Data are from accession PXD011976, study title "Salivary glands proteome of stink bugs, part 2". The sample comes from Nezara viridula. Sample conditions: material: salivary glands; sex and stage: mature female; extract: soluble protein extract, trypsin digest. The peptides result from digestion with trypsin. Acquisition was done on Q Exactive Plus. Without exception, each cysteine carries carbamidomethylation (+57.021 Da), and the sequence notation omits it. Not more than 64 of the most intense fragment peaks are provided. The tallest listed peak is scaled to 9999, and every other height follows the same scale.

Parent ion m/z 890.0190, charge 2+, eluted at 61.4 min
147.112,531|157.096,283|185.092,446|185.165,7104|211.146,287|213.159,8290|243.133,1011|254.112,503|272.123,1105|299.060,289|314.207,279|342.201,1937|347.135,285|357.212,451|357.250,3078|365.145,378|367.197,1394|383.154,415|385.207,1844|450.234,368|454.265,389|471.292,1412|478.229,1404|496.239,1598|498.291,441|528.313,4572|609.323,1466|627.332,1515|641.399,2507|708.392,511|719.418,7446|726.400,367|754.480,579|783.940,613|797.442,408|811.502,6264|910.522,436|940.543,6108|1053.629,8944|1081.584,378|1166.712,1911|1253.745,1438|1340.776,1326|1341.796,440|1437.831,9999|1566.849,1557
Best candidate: VLEPSSILEGLIGNPIK
Probability: 0.99
Lower-ranked matches: none close
PTMs: none
Molecular formula: C81H139N19O25
Share of listed intensity explained: 88%
Cleavages seen: 14 of 16
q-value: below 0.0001
Taxon: Nezara viridula
Precursor neutral mass: 1778.023 Da
Peak annotations: 147.11 [y1], 357.25 [y3], 471.29 [y4], 528.31 [y5], 641.40 [y6], 754.48 [y7], 811.50 [y8], 940.54 [y9], 1053.63 [y10], 1166.71 [y11], 1253.75 [y12], 1340.78 [y13], 1437.83 [y14], 719.42 [y14++], 783.94 [y15++], 213.16 [b2], 342.20 [b3], 726.40 [b7], 454.27 [y4-NH3], 708.39 [b7-H2O], 185.17 [a2], 314.21 [a3], 157.10 [internal PS-CO], 185.09 [internal PS], 211.15 [internal PI], 243.13 [internal LE], 254.11 [internal PSS-H2O], 272.12 [internal PSS], 385.21 [internal PSSI], 498.29 [internal PSSIL], 627.33 [internal PSSILE]